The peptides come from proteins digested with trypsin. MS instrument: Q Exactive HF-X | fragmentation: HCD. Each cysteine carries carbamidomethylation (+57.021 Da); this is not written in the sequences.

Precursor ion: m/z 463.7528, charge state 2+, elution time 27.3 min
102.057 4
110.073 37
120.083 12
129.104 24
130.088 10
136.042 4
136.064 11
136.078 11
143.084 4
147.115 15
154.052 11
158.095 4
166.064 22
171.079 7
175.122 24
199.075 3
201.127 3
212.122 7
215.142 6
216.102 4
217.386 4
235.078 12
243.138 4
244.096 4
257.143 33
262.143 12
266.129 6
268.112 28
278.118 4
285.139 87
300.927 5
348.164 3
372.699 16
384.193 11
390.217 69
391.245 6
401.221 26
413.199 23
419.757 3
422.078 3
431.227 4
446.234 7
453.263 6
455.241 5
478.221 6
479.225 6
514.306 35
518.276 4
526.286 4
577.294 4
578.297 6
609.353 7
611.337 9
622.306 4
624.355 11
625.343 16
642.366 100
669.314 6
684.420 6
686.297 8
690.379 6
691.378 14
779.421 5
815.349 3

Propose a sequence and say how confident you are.
FHQLPER
Certainty: 99%
Runners-up: none found

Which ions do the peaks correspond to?
642.366 (y5); 285.139 (b2); 390.217 (y6++); 110.073 (imm H); 514.306 (y4); 257.143 (a2); 401.221 (y3); 175.122 (y1); 413.199 (b3); 625.343 (y5-NH3); 120.083 (imm F); 624.355 (y5-H2O); 384.193 (y3-NH3); 266.129 (internal HQ); 455.241 (precursor-NH3++); 779.421 (y6); 102.057 (imm E); 526.286 (b4); 158.095 (y1-NH3)
Probably co-isolated: SM[+15.9949]LVTDDK (2+), giving 147.115 (y1); 235.078 (b2); 262.143 (y2); 348.164 (b3); 478.221 (y4); 577.294 (y5); 690.379 (y6)